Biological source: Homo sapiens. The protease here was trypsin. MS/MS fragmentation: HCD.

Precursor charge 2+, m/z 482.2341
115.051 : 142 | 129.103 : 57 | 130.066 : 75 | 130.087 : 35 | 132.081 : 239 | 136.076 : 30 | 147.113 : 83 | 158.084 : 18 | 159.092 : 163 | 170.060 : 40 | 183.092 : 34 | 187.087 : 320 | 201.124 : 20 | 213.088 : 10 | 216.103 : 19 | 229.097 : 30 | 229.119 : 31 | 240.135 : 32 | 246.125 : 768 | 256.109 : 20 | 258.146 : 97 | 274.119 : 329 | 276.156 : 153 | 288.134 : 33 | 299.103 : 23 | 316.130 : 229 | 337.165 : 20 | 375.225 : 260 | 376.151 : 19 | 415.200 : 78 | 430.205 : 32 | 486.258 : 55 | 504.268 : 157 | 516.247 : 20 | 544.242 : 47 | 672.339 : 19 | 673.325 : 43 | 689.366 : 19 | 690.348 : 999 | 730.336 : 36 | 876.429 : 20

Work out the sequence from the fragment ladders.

Precursor at m/z 482.2341 and 2+, hence neutral mass 962.454 Da.

We read the y series from the C-terminus, starting from water plus a proton (19.018):
y1 147.113: +128.095 = K
y2 276.156: +129.043 = E
y3 375.225: +99.069 = V
y4 504.268: +129.043 = a mass that would fit E
y5 690.348: +186.080 = W
y6 876.429: +186.081 = W
From the final y ion to the full peptide (MH+): 87.03 = S

The steps fix SWW<gap 129.043>VEK, where a mass stands for residues that they leave open.

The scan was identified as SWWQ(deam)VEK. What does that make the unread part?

Gap 129.043 -> Q(deam) (129.043)
The peptide's calculated mass is 962.450 Da.

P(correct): 99%
Annotation: 129.103 (y1-H2O), 130.087 (y1-NH3), 147.113 (y1), 159.092 (Imm-W), 201.124 (internal-Q(deam)V-CO), 229.119 (internal-Q(deam)V), 246.125 (a2), 256.109 (b2-H2O), 258.146 (y2-H2O), 274.119 (b2), 276.156 (y2), 288.134 (internal-WQ(deam)-CO), 316.130 (internal-WQ(deam)), 337.165 (y5-NH3++), 375.225 (y3), 415.200 (internal-WQ(deam)V), 430.205 (y6-NH3++), 486.258 (y4-H2O), 504.268 (y4), 544.242 (internal-WQ(deam)VE), 672.339 (y5-H2O), 673.325 (y5-NH3), 690.348 (y5), 876.429 (y6)